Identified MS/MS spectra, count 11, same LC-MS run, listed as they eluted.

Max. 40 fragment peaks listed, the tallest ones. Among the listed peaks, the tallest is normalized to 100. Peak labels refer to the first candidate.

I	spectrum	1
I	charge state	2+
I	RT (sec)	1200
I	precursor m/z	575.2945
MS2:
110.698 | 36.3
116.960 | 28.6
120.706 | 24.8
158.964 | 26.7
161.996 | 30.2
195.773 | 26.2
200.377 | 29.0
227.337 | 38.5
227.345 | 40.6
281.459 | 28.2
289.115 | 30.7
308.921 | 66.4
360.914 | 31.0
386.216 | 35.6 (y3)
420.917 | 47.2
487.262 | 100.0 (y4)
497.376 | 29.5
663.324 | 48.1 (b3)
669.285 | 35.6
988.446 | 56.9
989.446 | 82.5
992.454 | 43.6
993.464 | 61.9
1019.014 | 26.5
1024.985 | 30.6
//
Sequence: [TMTpro]-NEDTPNR, probability 85%
Modified residues: a TMTpro tag on the N-terminus
Neutral mass: 1148.574 Da

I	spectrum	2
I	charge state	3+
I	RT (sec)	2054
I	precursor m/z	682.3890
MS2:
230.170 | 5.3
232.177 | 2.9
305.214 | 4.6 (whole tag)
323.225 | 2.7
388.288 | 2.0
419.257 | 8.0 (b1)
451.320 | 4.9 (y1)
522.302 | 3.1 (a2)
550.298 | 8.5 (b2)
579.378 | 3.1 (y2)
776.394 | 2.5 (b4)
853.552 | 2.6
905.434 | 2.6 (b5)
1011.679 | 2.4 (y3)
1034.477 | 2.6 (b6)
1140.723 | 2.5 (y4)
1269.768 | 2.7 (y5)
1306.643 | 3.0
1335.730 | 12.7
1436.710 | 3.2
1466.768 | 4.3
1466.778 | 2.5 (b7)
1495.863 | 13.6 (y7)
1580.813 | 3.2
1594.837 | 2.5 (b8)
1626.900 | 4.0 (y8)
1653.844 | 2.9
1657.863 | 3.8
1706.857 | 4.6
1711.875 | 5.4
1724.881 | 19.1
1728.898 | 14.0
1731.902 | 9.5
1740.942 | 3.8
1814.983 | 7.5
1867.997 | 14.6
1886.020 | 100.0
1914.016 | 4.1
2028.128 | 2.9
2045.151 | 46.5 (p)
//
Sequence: [TMTpro]-NMPEEEK[TMTpro]QK[TMTpro], probability 99%
Modified residues: a TMTpro tag on the N-terminus, a TMTpro tag on K7 and a TMTpro tag on K9
Neutral mass: 2044.145 Da

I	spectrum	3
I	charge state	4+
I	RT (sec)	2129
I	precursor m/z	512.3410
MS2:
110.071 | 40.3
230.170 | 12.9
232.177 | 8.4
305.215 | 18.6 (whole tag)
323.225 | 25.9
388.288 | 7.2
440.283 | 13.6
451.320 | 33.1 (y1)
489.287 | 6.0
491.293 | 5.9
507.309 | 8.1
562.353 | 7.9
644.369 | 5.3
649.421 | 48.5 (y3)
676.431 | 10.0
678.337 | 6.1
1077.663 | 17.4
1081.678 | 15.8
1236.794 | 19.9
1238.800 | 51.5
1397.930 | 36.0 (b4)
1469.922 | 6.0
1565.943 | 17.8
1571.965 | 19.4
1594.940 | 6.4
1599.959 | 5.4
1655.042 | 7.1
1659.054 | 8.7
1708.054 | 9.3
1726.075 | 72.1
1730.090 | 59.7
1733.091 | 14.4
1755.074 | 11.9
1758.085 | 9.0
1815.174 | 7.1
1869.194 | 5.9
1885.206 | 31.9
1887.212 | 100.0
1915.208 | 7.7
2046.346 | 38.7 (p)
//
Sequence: [TMTpro]-IK[TMTpro]K[TMTpro]DPTK[TMTpro], probability 90%
Modified residues: a TMTpro tag on the N-terminus, a TMTpro tag on K2, a TMTpro tag on K3 and a TMTpro tag on K7
Neutral mass: 2045.335 Da

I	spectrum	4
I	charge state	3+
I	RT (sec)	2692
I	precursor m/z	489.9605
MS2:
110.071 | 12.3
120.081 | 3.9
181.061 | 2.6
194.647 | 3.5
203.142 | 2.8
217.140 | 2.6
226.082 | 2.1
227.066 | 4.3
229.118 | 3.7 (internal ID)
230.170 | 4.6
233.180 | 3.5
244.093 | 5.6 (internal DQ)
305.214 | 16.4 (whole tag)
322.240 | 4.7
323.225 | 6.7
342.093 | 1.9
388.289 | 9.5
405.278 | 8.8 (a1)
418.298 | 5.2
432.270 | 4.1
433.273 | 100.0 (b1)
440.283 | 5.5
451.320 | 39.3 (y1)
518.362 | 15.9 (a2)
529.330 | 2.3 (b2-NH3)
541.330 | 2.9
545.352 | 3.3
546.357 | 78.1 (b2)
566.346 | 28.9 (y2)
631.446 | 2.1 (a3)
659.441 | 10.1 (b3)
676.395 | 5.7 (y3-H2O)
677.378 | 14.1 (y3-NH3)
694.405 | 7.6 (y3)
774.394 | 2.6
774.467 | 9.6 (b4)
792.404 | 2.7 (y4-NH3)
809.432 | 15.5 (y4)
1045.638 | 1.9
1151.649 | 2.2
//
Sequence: [TMTpro]-QIIDQDK[TMTpro], probability 99%
Modified residues: a TMTpro tag on the N-terminus and a TMTpro tag on K7
Neutral mass: 1466.860 Da

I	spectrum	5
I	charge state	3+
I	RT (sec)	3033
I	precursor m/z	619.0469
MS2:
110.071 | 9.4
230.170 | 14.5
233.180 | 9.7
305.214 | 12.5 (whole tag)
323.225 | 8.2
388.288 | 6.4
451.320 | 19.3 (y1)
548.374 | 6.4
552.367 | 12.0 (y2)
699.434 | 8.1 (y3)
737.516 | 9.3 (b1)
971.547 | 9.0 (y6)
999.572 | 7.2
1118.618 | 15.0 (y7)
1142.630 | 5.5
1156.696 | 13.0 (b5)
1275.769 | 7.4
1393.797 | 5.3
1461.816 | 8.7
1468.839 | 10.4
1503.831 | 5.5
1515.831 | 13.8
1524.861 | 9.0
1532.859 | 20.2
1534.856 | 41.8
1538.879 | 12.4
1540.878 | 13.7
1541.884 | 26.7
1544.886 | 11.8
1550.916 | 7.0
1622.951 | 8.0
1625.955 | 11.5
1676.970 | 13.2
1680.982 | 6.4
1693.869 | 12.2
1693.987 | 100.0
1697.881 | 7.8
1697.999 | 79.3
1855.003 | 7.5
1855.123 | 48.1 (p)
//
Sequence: [TMTpro]-K[TMTpro]FGTNFTK[TMTpro], probability 90%
Modified residues: a TMTpro tag on the N-terminus, a TMTpro tag on K1 and a TMTpro tag on K8
Neutral mass: 1854.119 Da

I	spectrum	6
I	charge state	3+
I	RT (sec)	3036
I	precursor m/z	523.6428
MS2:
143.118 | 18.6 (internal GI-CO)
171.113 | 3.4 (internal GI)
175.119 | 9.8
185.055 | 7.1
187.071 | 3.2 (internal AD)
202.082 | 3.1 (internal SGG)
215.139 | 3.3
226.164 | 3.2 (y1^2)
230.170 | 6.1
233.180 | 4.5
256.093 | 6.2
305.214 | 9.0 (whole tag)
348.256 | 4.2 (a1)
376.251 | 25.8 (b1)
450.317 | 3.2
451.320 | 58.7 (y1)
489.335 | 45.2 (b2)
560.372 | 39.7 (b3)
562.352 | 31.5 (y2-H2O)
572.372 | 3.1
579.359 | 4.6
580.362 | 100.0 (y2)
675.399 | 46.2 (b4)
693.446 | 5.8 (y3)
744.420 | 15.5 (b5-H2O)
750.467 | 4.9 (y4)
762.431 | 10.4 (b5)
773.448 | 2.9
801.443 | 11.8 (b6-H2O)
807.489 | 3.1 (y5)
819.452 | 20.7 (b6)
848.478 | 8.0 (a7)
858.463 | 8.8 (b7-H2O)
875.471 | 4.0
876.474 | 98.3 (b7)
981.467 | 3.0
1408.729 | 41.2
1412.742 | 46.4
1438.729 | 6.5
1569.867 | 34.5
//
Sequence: [TMTpro]-ALADSGGIEK[TMTpro], probability 99%
Modified residues: a TMTpro tag on the N-terminus and a TMTpro tag on K10
Neutral mass: 1567.907 Da

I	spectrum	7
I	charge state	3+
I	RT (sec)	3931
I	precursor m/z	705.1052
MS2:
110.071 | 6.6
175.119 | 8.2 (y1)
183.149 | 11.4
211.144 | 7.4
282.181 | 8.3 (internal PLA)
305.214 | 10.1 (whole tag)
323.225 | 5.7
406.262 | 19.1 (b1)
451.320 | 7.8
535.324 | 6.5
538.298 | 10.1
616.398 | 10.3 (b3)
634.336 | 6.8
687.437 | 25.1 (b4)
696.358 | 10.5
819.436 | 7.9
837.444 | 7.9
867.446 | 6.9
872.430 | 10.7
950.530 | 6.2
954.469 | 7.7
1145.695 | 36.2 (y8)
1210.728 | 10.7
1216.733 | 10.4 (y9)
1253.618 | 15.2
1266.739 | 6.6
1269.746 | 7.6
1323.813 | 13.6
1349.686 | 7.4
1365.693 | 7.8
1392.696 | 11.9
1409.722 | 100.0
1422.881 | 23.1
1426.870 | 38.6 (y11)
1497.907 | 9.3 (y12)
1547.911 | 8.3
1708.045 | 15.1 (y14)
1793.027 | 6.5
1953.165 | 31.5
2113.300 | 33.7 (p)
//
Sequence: [TMTpro]-TPLAPLAPSLGK[TMTpro]PSR, probability 90%
Modified residues: a TMTpro tag on the N-terminus and a TMTpro tag on K12
Neutral mass: 2112.294 Da

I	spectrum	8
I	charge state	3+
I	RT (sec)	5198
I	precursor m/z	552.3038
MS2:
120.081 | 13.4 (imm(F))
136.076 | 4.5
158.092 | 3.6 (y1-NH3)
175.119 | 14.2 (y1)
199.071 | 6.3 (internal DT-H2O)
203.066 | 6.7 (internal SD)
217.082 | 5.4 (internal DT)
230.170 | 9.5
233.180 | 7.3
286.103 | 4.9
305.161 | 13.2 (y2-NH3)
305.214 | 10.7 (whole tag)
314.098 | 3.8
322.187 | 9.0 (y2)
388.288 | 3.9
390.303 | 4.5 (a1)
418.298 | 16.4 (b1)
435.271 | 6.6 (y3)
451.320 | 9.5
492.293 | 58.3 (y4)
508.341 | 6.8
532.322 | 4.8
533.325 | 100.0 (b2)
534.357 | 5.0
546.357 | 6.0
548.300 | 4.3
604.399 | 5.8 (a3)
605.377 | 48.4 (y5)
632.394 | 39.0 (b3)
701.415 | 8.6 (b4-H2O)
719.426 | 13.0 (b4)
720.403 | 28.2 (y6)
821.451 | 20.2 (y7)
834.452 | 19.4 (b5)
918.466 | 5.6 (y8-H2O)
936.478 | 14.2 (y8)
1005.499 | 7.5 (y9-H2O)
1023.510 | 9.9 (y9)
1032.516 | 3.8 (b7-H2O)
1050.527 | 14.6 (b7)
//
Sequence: [TMTpro]-IDVSDTDLGIFR, probability 99%
Modified residues: a TMTpro tag on the N-terminus
Neutral mass: 1653.890 Da

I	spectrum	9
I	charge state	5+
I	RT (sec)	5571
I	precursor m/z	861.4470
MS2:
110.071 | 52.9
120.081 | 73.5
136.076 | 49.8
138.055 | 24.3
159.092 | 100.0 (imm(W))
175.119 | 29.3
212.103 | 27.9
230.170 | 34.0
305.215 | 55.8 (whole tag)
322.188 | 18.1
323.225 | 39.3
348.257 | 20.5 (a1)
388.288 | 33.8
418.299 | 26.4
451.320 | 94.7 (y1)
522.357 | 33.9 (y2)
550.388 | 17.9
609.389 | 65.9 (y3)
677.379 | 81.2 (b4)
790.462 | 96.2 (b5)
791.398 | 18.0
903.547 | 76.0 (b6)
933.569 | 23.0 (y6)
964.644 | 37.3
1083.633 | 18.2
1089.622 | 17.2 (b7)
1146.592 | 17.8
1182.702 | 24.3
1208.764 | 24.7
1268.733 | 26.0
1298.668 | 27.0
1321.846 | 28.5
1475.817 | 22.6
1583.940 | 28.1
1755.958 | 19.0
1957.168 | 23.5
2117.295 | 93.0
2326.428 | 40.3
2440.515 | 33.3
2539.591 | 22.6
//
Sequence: [TMTpro]-ATAELIWLNGK[TMTpro]EEEELAC[Carbamidomethyl]DWSDSNPNISAK[TMTpro], probability 90%
Modified residues: a TMTpro tag on the N-terminus, a TMTpro tag on K11, carbamidomethylation on C18 and a TMTpro tag on K30
Neutral mass: 4302.199 Da

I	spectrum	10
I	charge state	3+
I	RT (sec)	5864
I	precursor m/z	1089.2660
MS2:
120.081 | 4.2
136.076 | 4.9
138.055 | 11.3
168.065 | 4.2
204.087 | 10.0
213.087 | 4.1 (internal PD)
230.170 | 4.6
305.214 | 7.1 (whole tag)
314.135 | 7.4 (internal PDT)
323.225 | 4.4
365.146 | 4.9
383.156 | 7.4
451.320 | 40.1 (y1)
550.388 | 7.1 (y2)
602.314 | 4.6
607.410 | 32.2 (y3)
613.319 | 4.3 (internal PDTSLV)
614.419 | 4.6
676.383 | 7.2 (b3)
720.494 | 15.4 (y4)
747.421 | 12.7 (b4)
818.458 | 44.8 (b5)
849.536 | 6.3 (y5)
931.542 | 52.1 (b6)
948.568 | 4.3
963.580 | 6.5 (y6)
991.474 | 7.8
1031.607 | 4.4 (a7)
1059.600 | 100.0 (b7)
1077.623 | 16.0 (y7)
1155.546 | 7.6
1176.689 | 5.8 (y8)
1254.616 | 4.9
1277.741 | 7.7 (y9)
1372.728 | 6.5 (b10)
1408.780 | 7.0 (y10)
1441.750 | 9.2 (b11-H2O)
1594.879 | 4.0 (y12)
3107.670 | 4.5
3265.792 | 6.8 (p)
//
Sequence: [TMTpro]-ELEAAIQPDTSLVSVMTVNNEIGVK[TMTpro], probability 99%
Modified residues: a TMTpro tag on the N-terminus and a TMTpro tag on K25
Neutral mass: 3264.776 Da

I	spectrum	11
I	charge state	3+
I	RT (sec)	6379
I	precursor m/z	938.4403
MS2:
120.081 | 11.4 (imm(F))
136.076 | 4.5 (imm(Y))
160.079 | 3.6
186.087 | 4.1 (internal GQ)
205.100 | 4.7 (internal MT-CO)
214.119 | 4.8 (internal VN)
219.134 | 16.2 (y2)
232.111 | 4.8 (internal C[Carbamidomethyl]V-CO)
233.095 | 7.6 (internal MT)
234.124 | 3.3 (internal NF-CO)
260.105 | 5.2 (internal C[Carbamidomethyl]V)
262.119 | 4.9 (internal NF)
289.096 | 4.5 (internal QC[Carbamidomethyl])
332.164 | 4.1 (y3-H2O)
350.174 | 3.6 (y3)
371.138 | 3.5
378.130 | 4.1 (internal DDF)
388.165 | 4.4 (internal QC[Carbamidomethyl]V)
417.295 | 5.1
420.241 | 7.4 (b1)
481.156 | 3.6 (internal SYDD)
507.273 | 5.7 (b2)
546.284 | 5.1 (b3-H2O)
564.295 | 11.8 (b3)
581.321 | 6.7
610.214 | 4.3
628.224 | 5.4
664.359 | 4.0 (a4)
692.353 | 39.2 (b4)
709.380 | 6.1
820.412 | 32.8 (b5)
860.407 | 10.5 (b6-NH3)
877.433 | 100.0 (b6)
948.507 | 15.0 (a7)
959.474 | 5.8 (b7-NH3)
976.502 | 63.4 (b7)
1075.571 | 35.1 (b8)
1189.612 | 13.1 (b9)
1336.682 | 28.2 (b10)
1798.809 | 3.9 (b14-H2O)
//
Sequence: [TMTpro]-DSGQQGVVNFSYDDFIQC[Carbamidomethyl]VMTV, probability 99%
Modified residues: a TMTpro tag on the N-terminus and carbamidomethylation on C18
Neutral mass: 2812.299 Da

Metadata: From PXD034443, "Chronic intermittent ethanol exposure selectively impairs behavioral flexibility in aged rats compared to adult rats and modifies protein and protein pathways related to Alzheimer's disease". Species: Rattus norvegicus. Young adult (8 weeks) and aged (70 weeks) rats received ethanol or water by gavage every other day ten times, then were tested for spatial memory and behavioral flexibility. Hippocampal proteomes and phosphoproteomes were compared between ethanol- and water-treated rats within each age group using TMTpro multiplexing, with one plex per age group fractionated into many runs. Recorded for this sample: material: hippocampus; time: aged (70 weeks old at start); tmt mix: ethanol gavage and water gavage rats; fraction: 24. The protease used was trypsin. Mass spectrometer used: Q Exactive HF.